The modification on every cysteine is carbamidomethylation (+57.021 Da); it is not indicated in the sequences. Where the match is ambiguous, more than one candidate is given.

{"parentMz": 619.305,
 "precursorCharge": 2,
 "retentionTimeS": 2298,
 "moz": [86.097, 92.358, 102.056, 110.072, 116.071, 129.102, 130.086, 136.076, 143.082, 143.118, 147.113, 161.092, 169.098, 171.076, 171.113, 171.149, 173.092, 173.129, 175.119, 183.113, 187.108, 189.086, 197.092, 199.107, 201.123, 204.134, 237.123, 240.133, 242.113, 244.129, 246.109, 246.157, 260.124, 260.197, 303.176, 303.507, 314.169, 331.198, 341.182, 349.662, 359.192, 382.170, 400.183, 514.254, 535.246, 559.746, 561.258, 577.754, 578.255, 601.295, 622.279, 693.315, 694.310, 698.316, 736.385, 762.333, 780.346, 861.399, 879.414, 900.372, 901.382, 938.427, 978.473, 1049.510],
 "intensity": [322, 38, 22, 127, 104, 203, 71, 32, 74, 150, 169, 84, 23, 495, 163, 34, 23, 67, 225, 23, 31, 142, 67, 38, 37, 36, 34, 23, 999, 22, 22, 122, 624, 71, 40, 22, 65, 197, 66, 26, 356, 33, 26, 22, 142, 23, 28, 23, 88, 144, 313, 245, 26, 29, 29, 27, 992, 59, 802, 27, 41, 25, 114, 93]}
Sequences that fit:
- STAVVSASGSSER, probability 99%
Modified residues: none
Molecular formula: C48H84N16O22
Bond coverage: 8 of 12
Neutral mass: 1236.595 Da
Order taken from the database: S1-T2, G9-E12
Fragment annotation: y1 175.12 | y5 535.25 | y6 622.28 | y7 693.32 | y8 780.35 | y9 879.41 | y11 1049.51 | b2 189.09 | b3 260.12 | b4 359.19 | y8-H2O 762.33 | y9-H2O 861.40 | b2-H2O 171.08 | b3-H2O 242.11 | b4-H2O 341.18 | a2 161.09 | a4 331.20 | AV-CO internal 143.12 | VS-H2O internal 169.10 | AV internal 171.11 | TA internal 173.09 | VS internal 187.11 | SAS internal 246.11 | imm E 102.06

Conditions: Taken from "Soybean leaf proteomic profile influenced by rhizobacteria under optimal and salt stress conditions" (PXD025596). The material is from Glycine max. Experimental condition: material: leaf; setting: growth chamber, vermiculite; time: 28 days after planting. The peptides result from digestion with trypsin. Mass spectrometer: Q Exactive HF.